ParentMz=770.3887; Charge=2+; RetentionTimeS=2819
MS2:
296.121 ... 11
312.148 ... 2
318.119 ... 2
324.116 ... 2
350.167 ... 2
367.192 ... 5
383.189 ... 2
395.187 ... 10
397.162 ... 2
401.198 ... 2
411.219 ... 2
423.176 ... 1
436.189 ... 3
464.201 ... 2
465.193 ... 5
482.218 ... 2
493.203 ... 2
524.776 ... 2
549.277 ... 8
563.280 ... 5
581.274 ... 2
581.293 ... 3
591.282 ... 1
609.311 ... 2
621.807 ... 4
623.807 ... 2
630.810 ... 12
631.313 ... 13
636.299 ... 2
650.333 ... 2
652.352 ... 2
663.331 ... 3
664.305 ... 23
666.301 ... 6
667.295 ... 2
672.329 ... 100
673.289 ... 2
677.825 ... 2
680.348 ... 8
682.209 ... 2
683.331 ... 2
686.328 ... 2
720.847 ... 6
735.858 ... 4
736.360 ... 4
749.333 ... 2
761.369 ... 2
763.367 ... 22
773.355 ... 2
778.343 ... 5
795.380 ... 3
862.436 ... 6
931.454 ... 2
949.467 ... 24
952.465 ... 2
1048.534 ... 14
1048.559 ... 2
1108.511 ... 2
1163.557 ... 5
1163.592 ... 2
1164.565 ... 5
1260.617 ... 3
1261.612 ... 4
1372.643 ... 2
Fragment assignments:
436.19: y3
549.28: y4
664.31: y5
763.37: y6
862.44: y7
949.47: y8
1048.53: y9
524.78: y9²⁺
1163.56: y10
1260.62: y11
630.81: y11²⁺
672.33: y12²⁺
720.85: y13²⁺
318.12: y2-NH3
931.45: y8-H2O
621.81: y11-H2O²⁺
663.33: y12-H2O²⁺
296.12: internal T(-h2o)PD
395.19: internal T(-h2o)PDV
401.20: internal DVSV
631.31: y11²⁺ isotope
1164.57: y10 isotope
Suggested sequence: VPT(-h2o)PDVSVVDLTC(cam)R (probable)
PTMs: dehydration on T3 and carbamidomethylation on C13 | Explained intensity: 71% | Bonds covered: 11 of 13 | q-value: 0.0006 | Order taken from the database: T12-R14

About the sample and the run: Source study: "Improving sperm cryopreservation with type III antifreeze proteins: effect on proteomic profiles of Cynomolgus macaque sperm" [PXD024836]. The sample: organism: Macaca fascicularis; material: sperm. The proteins were cleaved with trypsin. The peptides were measured on timsTOF Pro.